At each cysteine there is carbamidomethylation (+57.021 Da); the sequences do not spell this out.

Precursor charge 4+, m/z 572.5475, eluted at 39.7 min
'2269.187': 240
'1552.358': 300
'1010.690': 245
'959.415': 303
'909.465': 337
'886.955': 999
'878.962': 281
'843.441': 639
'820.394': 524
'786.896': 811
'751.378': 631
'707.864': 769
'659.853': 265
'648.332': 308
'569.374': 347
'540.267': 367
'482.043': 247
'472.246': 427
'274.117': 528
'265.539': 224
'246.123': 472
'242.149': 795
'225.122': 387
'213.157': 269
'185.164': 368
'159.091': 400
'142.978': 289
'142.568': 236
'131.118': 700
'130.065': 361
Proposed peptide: LQSWSLASPAHSILQQHNNR (prob. 90%)
Mods: none
Share of listed intensity explained: 58%
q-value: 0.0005
Precursor neutral mass: 2286.161 Da
Order not shown by the fragments: L1-Q2, S3-W4, P9-I13, L14-Q16, H17-R20
Fragment annotation: imm(W) at 159.09 | b2-NH3 at 225.12 | b2 at 242.15 | internal SW-CO at 246.12 | internal SW at 274.12 | y12^3+ at 472.25 | y4 at 540.27 | y12^2+ at 707.86 | y13^2+ at 751.38 | y14^2+ at 786.90 | y15^2+ at 843.44 | y16^2+ at 886.96 | y7 at 909.47

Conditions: Organism of origin: Caenorhabditis elegans. Digestion: trypsin. The spectra come from Orbitrap Exploris 480, and fragmentation was by HCD.